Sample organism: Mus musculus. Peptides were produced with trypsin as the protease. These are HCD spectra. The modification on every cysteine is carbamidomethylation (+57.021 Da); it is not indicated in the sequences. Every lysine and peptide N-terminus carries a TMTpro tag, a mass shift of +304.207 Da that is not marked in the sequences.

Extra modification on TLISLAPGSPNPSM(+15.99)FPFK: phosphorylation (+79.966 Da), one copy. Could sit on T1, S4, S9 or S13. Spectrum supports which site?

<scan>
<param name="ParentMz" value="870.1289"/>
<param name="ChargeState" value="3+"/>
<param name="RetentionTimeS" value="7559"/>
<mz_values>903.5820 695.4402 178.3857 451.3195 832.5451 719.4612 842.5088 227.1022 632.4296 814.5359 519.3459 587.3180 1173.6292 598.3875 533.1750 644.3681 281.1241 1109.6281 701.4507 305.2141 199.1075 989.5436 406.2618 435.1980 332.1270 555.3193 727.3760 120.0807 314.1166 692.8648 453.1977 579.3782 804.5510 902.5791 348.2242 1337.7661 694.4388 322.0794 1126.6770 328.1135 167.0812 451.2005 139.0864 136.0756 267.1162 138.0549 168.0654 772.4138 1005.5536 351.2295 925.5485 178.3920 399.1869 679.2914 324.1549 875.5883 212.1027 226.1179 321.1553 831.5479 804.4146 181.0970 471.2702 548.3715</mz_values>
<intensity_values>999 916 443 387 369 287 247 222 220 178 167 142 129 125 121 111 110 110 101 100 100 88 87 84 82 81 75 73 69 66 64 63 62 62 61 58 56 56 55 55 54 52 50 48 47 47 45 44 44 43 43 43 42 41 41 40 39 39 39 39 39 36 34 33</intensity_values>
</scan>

y7²⁺ at 587.3180, y9²⁺ at 692.8648 and y7 at 1173.6292: consistent with S9, not with S13. It is S9, and not S4, that fits b4 at 719.4612, b5 at 832.5451 and b6 at 903.5820. Agreement with b4 at 719.4612, b5 at 832.5451 and b6 at 903.5820 is found for S9 but not for T1. S9 is the modified position, so the peptide reads TLISLAPGS(+79.97)PNPSM(+15.99)FPFK.

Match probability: 99%
Fragment annotation:
m/z 903.5820: b6
m/z 695.4402: y3
m/z 451.3195: y1
m/z 832.5451: b5
m/z 719.4612: b4
m/z 842.5088: y4
m/z 632.4296: b3
m/z 814.5359: b5-H2O
m/z 519.3459: b2
m/z 587.3180: y7²⁺
m/z 1173.6292: y7
m/z 598.3875: y2
m/z 533.1750: internal-PGS(+79.97)PN
m/z 1109.6281: y7-CH4SO
m/z 701.4507: b4-H2O
m/z 305.2141: intact tag
m/z 989.5436: y5
m/z 406.2618: b1
m/z 332.1270: internal-PSM(+15.99)
m/z 555.3193: y7-CH4SO²⁺
m/z 727.3760: y10-H3PO4²⁺
m/z 120.0807: immonium F
m/z 314.1166: internal-PSM(+15.99)-H2O
m/z 692.8648: y9²⁺
m/z 804.5510: a5
m/z 348.2242: y3²⁺
m/z 1337.7661: b11-H3PO4
m/z 322.0794: internal-PGS(+79.97)
m/z 1126.6770: b9-H3PO4
m/z 925.5485: y5-CH4SO
m/z 875.5883: a6
m/z 212.1027: internal-PN
m/z 226.1179: internal-APG
m/z 804.4146: y12-H3PO4²⁺